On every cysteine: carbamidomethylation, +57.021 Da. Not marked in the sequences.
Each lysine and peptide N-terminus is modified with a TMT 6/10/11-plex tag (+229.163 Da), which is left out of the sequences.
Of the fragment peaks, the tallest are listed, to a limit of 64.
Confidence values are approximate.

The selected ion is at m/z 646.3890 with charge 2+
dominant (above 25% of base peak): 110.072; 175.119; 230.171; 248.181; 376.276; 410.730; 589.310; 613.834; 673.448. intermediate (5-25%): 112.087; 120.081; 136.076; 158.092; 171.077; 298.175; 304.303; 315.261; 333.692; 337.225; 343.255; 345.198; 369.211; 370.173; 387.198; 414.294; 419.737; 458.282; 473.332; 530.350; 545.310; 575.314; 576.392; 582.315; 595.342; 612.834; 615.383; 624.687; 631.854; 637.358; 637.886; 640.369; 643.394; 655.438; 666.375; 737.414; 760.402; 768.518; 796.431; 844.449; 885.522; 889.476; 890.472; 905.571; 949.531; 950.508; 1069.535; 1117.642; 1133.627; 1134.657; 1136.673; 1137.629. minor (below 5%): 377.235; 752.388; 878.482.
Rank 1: LALQLHPDR
ID confidence: 0.99
Other contenders: n/a
Theoretical neutral mass: 1290.7611 Da
Matched intensity: 29%
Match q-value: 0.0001
Protein match: DnaJ homolog subfamily B member 11 (Dnajb11, Q6TUG0)
Residues: 48-56
Taxon: Rattus norvegicus
Stretches of unproven order: L3-Q4, P7-D8
Assigned peaks:
whole tag 230.171
y_1 175.119
H immonium 110.072
b_1 343.255
a_1 315.261
y_8 949.531
parent-NH3++ 637.886
b_4 655.438
b_5 768.518
b_2 414.294
b_6 905.571
b_8 1117.642
y_3 387.198
y_3-NH3 370.173
y_1-NH3 158.092
R-NH3 immonium 112.087
y_7 878.482

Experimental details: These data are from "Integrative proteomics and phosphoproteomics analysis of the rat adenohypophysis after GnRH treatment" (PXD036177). Taxonomy: Rattus norvegicus. The sample: material: adenohypophysis; multiplexed conditions: negative control and GnRH (gonadorelin) treated. Proteins were subjected to digestion with trypsin. Spectra from Q Exactive HF, fragmentation method HCD.